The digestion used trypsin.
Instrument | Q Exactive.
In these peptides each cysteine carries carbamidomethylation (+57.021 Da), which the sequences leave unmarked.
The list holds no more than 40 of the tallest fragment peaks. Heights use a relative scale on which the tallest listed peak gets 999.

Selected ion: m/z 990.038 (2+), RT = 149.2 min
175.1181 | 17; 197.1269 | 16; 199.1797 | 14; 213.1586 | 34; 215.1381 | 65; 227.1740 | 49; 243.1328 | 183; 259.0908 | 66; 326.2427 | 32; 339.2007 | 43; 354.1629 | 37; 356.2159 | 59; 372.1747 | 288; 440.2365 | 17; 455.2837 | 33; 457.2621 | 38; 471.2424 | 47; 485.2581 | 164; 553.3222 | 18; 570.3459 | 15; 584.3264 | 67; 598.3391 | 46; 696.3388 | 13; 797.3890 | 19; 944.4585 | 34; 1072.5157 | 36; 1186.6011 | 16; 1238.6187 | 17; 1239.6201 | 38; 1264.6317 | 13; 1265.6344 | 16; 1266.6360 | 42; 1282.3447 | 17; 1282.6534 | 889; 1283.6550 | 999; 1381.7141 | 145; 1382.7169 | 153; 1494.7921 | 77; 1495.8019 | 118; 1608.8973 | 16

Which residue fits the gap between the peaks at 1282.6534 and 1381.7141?
A gap of 99.0607 fits valine (V), residue mass 99.0684.

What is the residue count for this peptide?
Number of residues: 16.

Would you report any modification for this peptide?
No reportable modification.

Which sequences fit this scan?
- IEEILVPLQFTWFTSR	confident

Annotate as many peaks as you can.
[(1283.6550, "y10 isotope"), (1282.6534, "y10"), (372.1747, "b3"), (243.1328, "b2"), (485.2581, "b4"), (1382.7169, "y11 isotope"), (1381.7141, "y11"), (1495.8019, "y12 isotope"), (1494.7921, "y12"), (259.0908, "EE internal"), (215.1381, "a2"), (356.2159, "EIL internal"), (227.1740, "IL internal"), (598.3391, "b5"), (339.2007, "PLQ internal"), (457.2621, "a4"), (354.1629, "b3-H2O"), (1072.5157, "y8"), (213.1586, "LV internal"), (944.4585, "y7"), (455.2837, "EILV internal"), (326.2427, "ILV internal"), (797.3890, "y6"), (175.1181, "y1"), (197.1269, "VP internal"), (1265.6344, "y10-NH3"), (570.3459, "a5"), (199.1797, "IL-CO internal"), (696.3388, "y5"), (1264.6317, "y10-H2O")]

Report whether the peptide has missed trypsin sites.
None present.